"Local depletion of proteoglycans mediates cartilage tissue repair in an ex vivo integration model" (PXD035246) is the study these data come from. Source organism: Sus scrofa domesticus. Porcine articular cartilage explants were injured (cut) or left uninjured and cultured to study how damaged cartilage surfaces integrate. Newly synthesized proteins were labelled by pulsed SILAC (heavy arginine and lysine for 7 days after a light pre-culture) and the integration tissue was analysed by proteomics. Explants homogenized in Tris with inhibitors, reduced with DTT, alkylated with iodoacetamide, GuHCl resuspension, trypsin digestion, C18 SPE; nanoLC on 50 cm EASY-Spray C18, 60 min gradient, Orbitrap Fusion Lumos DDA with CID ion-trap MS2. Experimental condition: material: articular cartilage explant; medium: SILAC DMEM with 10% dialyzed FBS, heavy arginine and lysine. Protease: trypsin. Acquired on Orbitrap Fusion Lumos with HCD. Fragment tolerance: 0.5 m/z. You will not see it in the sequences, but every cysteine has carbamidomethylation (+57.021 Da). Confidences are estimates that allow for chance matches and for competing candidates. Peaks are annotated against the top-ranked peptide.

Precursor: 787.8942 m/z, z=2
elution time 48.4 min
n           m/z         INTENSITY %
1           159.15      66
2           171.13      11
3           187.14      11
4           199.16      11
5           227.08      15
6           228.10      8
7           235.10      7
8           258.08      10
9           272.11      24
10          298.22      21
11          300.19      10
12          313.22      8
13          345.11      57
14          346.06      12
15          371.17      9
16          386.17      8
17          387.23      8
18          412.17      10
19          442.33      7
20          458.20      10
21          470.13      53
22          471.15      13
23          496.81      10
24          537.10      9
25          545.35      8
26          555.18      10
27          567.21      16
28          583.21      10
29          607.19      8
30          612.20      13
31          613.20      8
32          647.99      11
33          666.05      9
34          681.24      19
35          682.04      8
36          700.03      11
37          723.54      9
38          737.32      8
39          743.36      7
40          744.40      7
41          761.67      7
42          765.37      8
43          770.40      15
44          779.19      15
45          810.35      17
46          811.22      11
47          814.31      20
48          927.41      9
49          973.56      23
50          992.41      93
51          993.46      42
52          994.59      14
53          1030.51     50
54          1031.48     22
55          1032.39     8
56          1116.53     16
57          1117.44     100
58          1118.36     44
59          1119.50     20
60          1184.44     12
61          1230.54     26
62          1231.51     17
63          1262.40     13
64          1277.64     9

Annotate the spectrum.
272.11 y2 +SR[Label:13C(6)15N(4)] | 371.17 y3 +V | 470.13 y4 +V | 567.21 y5 +P | 681.24 y6 +N | 810.35 y7 +E | 973.56 y8 +Y | 1030.51 y9 +G | 1117.44 y10 +S | 1230.54 y11 +L | 744.40 y13 2+ +AW | 345.11 b3 +SAW | 458.20 b4 +L | 545.35 b5 +S | 765.37 b7 +GY | 159.15 imm(W) | 471.15 y4 isotope | 811.22 y7 isotope | 1031.48 y9 isotope | 1118.36 y10 isotope | 1231.51 y11 isotope

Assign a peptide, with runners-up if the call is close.
SAWLSGYENPVVSR[Label:13C(6)15N(4)]
How sure: almost certain

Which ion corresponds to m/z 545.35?
Ion b5 is the peak at m/z 545.35: the first 5 residues (SAWLS), charge 1+.

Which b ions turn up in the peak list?
b3, b4, b5 and b7.

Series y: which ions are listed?
y2, y3, y4, y5, y6, y7, y8, y9, y10, y11 and y13.